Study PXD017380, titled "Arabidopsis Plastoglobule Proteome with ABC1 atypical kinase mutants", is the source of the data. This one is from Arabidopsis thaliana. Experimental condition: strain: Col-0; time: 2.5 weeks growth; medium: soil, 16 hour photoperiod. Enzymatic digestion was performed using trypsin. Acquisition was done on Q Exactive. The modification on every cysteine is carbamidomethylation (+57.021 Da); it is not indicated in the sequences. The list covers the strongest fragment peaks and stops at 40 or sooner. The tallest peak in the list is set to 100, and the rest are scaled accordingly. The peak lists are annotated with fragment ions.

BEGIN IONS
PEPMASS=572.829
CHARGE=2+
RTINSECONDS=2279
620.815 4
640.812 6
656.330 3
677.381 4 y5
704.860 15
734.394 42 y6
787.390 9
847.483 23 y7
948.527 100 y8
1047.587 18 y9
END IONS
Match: PVTLGQVFQR
Confidence in the match: near certain
Modifications: none | Molecular formula: C52H85N15O14 | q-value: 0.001 | Order not shown by the fragments: Q6-R10